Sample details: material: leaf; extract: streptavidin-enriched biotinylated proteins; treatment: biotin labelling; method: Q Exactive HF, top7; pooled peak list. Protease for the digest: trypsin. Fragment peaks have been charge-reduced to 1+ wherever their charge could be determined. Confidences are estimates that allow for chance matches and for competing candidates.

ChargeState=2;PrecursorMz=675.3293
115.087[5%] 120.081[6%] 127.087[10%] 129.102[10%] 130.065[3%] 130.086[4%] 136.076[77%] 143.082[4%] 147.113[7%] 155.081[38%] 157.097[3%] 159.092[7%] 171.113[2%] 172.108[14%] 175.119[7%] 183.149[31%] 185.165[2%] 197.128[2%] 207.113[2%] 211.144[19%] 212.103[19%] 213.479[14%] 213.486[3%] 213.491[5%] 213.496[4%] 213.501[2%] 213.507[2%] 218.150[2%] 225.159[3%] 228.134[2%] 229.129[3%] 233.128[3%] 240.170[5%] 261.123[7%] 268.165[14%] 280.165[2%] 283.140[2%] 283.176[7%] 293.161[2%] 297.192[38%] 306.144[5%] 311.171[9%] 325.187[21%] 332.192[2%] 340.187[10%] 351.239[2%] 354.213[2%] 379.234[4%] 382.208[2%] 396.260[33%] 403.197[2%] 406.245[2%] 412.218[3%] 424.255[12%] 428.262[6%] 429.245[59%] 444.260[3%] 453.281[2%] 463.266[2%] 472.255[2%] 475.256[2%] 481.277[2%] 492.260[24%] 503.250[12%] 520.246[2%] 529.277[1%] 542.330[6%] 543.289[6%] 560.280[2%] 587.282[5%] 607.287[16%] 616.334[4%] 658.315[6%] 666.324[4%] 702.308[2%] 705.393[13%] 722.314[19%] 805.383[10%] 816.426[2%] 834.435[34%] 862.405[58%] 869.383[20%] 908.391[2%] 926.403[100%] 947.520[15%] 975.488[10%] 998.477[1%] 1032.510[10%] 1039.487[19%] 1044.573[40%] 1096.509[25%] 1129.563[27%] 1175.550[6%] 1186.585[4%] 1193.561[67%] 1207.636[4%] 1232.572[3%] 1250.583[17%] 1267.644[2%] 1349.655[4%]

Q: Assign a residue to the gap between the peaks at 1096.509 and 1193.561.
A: The distance between the peaks is 97.052, which fits the residue mass of proline (P), 97.053.

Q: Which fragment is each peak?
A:
175.119,y1
492.260,y4
607.287,y5
722.314,y6
869.383,y7
926.403,y8
1039.487,y9
520.246,y9++
1096.509,y10
1193.561,y11
1250.583,y12
157.097,b2
311.171,b4
424.255,b5
481.277,b6
1175.550,b12
428.262,y4-CH4SO
543.289,y5-CH4SO
658.315,y6-CH4SO
805.383,y7-CH4SO
862.405,y8-CH4SO
908.391,y8-H2O
975.488,y9-CH4SO
1032.510,y10-CH4SO
1129.563,y11-CH4SO
1186.585,y12-CH4SO
1232.572,y12-H2O
293.161,b4-H2O
406.245,b5-H2O
463.266,b6-H2O
129.102,a2
283.176,a4
396.260,a5
453.281,a6
666.324,precursor-H2O++
1349.655,precursor
212.103,int. GPG
228.134,int. GLG
268.165,int. PGL
325.187,int. GPGL
472.255,int. PGLGF
587.282,int. PGLGFD
120.081,imm(F)

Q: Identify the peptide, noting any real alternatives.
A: VGPGLGFDDGLM[Oxidation]R
Confidence in the match: 0.99